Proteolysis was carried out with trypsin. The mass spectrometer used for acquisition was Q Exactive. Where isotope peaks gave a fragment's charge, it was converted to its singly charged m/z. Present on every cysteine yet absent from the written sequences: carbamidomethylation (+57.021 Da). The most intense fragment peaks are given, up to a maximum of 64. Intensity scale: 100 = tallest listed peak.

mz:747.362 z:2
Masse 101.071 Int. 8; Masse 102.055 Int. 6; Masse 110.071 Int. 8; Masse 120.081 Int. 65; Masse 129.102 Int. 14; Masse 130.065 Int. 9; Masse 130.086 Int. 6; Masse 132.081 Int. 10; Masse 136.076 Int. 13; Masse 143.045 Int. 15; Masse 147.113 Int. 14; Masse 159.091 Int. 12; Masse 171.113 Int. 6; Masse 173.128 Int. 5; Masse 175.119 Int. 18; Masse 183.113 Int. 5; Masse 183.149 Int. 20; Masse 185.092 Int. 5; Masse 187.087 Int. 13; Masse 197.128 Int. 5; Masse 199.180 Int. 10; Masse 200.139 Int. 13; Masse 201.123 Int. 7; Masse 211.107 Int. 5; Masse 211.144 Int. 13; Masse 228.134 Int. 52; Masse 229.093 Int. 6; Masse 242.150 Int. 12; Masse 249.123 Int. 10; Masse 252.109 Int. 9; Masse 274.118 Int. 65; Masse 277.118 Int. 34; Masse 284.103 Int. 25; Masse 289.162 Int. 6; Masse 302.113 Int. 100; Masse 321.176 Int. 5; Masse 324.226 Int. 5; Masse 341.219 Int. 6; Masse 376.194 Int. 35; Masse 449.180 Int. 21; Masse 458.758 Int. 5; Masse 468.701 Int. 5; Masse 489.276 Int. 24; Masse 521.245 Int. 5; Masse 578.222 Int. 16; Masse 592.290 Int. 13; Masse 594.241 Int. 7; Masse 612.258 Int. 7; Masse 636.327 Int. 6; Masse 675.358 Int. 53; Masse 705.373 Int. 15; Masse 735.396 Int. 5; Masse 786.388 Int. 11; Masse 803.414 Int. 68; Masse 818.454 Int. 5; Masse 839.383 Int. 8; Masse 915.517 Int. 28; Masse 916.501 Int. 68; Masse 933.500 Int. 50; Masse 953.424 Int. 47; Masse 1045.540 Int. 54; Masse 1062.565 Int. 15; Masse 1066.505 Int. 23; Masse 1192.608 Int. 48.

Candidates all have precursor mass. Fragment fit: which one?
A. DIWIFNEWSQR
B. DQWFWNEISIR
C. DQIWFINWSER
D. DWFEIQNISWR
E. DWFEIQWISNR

E: DWFEIQWISNR.

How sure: 0.99
Peak annotations:
ion	m/z
y1	175.119
y2	289.162
y3	376.194
y4	489.276
y5	675.358
y6	803.414
y7	916.501
y7^2	458.758
y8	1045.540
y9	1192.608
b2	302.113
b3	449.180
b4	578.222
y6-NH3	786.388
b2-H2O	284.103
a2	274.118
internal IS-CO	173.128
internal IS-H2O	183.113
internal IS	201.123
internal IQ	242.150
internal FE-CO	249.123
internal FE	277.118
imm(Q)	101.071
imm(E)	102.055
imm(F)	120.081
imm(W)	159.091